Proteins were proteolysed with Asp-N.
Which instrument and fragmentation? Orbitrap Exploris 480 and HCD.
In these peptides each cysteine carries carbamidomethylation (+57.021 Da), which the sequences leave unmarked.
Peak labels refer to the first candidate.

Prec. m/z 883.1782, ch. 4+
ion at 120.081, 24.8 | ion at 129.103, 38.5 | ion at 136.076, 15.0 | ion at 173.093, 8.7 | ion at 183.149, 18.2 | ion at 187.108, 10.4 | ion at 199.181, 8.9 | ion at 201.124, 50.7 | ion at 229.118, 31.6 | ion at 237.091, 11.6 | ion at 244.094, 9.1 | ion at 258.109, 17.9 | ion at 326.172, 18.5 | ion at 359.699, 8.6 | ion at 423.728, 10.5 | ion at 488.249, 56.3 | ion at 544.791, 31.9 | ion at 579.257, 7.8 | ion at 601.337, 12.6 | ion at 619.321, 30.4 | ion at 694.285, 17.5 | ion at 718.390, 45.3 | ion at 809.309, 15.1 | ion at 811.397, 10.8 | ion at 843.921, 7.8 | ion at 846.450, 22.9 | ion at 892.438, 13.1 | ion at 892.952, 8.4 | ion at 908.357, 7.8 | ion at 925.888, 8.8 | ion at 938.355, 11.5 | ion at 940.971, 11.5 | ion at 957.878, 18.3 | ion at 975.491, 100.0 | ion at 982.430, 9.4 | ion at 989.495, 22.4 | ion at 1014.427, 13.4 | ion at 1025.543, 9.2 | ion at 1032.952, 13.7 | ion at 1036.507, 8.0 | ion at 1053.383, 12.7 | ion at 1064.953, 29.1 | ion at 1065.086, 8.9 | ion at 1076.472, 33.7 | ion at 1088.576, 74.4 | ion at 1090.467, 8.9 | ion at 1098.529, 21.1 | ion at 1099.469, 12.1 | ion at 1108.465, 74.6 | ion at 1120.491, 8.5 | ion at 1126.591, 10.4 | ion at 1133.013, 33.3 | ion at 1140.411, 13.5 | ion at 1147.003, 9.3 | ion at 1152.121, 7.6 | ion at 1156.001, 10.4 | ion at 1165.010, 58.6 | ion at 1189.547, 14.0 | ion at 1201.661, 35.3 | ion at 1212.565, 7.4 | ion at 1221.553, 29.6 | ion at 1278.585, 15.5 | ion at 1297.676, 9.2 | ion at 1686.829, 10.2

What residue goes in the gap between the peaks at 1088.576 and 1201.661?
It works out to 113.085, which fits leucine or isoleucine (L/I) (residue mass 113.084).

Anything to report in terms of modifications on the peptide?
Yes. Reportable: oxidation on M30.

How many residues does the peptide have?
31 residues.

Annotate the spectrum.
237.09 is y2 +M(ox)A; 579.26 is y5 +RGE; 694.29 is y6 +D; 809.31 is y7 +D; 938.36 is y8 +E; 1053.38 is y9 +D; 1140.41 is y10 +S; 908.36 is y16 2+; 957.88 is y17 2+ +V; 1014.43 is y18 2+ +L; 1064.95 is y19 2+ +T; 1108.47 is y20 2+ +S; 1165.01 is y21 2+ +L; 1221.55 is y22 2+ +L; 619.32 is b5; 718.39 is b6 +V; 359.70 is b6 2+; 846.45 is b7 +Q; 423.73 is b7 2+; 975.49 is b8 +E; 488.25 is b8 2+; 1088.58 is b9 +L; 544.79 is b9 2+; 1201.66 is b10 +L; 601.34 is b10 2+; 1065.09 is b18 2+; 1152.12 is b20 2+ +SS; 1036.51 is b27 3+; 1098.53 is b29 3+ +GE; 173.09 is y2-CH4SO; 925.89 is y17-CH4SO 2+; 982.43 is y18-CH4SO 2+; 1032.95 is y19-CH4SO 2+; 1076.47 is y20-CH4SO 2+; 1099.47 is y20-H2O 2+; 1133.01 is y21-CH4SO 2+; 1156.00 is y21-H2O 2+; 1189.55 is y22-CH4SO 2+; 201.12 is int SL; 258.11 is int QE; 120.08 is immonium F

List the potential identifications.
#1 DRSLFVQELLLSTLVREESSSSDEDDRGEM(ox)A (90%)

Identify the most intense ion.
Ion: b8. m/z: 975.491. Corresponds to the first 8 residues (DRSLFVQE), charge 1+.

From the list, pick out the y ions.
y2, y5, y6, y7, y8, y9, y10, y16, y17, y18, y19, y20, y21 and y22.

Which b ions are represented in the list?
b5, b6, b7, b8, b9, b10, b18, b20, b27 and b29.